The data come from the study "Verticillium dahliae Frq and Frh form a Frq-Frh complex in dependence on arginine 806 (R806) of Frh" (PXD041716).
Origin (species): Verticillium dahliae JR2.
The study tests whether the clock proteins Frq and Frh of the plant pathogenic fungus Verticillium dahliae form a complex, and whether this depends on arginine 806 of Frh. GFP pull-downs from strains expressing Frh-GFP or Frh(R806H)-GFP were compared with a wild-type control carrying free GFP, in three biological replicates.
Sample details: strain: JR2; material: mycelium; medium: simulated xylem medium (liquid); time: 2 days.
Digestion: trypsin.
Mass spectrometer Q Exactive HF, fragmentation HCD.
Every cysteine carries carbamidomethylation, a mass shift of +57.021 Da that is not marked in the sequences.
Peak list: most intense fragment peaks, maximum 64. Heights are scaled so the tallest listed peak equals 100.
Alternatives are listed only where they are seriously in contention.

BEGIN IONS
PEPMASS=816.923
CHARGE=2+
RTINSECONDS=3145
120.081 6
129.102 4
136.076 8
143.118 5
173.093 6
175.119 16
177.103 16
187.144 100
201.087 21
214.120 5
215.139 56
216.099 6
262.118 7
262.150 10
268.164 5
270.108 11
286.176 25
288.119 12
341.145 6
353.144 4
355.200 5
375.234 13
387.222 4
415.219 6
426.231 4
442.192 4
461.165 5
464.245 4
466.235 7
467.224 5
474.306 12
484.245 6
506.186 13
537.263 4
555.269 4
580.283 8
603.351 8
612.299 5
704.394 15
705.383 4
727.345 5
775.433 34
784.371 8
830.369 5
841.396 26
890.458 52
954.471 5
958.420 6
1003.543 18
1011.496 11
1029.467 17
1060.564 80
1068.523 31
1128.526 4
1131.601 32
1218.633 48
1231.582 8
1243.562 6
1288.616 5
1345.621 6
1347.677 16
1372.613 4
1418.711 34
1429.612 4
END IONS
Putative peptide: TIAESAGLDATEVLSR
Posterior probability: 99%
Could also be: none close
Mods: none
Intensity explained: 70%
Cleavages seen: 14 of 15
Neutral mass: 1631.831 Da
Residues whose order the peaks leave open: T1-I2
Peak identities: 173.093 is internal-AT; 175.119 is y1; 187.144 is a2; 201.087 is internal-AE; 215.139 is b2; 216.099 is internal-SAG; 262.150 is y2; 268.164 is b3-H2O; 270.108 is internal-AES-H2O; 286.176 is b3; 288.119 is internal-AES; 375.234 is y3; 387.222 is a4; 415.219 is b4; 474.306 is y4; 484.245 is b5-H2O; 603.351 is y5; 612.299 is b7-H2O; 704.394 is y6; 775.433 is y7; 890.458 is y8; 1003.543 is y9; 1060.564 is y10; 1131.601 is y11; 1218.633 is y12; 1347.677 is y13; 1418.711 is y14